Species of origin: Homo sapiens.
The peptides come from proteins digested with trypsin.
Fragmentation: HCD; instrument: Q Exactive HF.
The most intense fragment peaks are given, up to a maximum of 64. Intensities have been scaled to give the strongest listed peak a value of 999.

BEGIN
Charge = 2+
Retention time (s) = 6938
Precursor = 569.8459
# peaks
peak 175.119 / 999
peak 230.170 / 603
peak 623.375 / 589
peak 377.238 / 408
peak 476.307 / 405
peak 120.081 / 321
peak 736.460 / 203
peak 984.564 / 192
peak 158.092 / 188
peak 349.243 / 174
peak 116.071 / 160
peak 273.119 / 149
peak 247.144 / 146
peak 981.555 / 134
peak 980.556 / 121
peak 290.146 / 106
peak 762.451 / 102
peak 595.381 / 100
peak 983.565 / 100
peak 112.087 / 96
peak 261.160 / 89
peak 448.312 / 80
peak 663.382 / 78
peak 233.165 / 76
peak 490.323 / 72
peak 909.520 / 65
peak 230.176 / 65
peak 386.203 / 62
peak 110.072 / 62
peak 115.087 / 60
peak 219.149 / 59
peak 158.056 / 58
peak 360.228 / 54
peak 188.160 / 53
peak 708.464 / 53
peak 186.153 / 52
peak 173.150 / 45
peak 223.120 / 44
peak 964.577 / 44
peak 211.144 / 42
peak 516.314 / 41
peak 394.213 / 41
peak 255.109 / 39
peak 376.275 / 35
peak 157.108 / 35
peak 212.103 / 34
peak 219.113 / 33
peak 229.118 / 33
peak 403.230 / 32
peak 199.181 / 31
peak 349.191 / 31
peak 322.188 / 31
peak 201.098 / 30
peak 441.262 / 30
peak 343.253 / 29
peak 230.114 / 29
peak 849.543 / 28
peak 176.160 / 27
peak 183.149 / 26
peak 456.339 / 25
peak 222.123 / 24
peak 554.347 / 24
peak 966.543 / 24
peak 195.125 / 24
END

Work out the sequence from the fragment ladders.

Neutral precursor mass: 1137.677 Da, from m/z 569.8459 at charge 2+.

y ions: C-terminus first, starting mass water plus a proton (19.018):
y1 175.119: +156.101 = R
y2 290.146: +115.027 = D
y3 403.230: +113.084 = L/I
y4 516.314: +113.084 = L/I
y5 663.382: +147.068 = F
y6 762.451: +99.069 = V
The gap from the last y ion to the whole peptide (MH+) is 376.23, which corresponds to F with the terminal +229.16

Reading from the N-terminal end, the b series starts at a proton (1.007):
b1 377.238: +376.231 = F with the terminal +229.16
b2 476.307: +99.069 = V
b3 623.375: +147.068 = F
b4 736.460: +113.085 = L/I
b5 849.543: +113.083 = L/I
b6 964.577: +115.034 = D
Delta (MH+ - H2O - last b): 156.10 = R

Match: (tmt)-FVFLLDR, calculated mass 1137.675 Da. These steps cannot tell L from I.

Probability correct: 0.99
Fragment assignments: Imm-R-NH3 112.087; Imm-F 120.081; y1-H2O 157.108; y1-NH3 158.092; y1 175.119; int(VF-CO) 219.149; int(LD) 229.118; whole tag 230.170; int(FL-CO) 233.165; int(VF) 247.144; int(FL) 261.160; y2-NH3 273.119; y2 290.146; a1 349.243; int(VFL) 360.228; b1 377.238; y3-NH3 386.203; y3 403.230; a2 448.312; b2 476.307; y4 516.314; a3 595.381; b3 623.375; y5 663.382; a4 708.464; b4 736.460; y6 762.451; b5 849.543; b6 964.577